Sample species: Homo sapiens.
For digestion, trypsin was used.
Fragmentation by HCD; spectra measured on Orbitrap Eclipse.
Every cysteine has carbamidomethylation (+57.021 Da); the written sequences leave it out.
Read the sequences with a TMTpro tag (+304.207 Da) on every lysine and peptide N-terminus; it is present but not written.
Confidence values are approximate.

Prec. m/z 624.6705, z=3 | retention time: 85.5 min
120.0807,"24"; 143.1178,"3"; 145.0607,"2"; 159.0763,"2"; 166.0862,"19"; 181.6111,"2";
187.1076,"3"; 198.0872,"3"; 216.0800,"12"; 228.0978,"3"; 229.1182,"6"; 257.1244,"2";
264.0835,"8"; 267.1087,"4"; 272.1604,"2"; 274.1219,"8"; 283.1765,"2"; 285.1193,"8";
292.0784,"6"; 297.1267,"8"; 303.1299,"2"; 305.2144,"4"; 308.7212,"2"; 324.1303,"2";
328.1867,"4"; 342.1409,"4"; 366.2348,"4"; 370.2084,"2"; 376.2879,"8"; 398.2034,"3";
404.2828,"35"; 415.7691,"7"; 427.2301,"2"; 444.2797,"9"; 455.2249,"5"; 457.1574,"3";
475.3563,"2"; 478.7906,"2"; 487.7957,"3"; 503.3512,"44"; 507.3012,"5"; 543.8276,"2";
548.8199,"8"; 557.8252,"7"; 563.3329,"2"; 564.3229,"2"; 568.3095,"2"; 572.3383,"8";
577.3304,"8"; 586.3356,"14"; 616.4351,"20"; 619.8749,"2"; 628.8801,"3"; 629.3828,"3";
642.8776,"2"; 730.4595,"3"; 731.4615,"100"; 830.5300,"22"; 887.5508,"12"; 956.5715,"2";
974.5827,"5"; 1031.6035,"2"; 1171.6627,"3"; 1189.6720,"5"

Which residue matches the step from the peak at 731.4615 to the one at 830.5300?
A difference of 99.0685 is observed; it matches valine (V), residue mass 99.0684.

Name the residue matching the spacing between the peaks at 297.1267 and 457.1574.
The interval measures 160.0307 and matches cysteine (C) with carbamidomethylation, residue mass 160.0306.

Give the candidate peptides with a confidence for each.
VVLDVGSGTGILCMF
Assignment confidence: very high

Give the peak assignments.
- 731.4615: b4+
- 503.3512: b2+
- 404.2828: b1+
- 120.0807: imm. F
- 830.5300: b5+
- 616.4351: b3+
- 166.0862: y1+
- 887.5508: b6+
- 297.1267: y2+
- 274.1219: internal LC
- 376.2879: a1+
- 264.0835: internal CM-CO
- 229.1182: internal LD
- 292.0784: internal CM
- 1189.6720: b10+
- 974.5827: b7+
- 328.1867: internal VLD
- 305.2144: whole tag
- 457.1574: y3+
- 1171.6627: b10-H2O+
- 303.1299: internal GSGT
- 272.1604: internal TGI
- 159.0763: internal GT
- 475.3563: a2+
- 956.5715: b7-H2O+
- 145.0607: internal GS
- 1031.6035: b8+

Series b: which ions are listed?
b1, b2, b3, b4, b5, b6, b7, b8 and b10.

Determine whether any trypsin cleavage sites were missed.
Zero missed sites.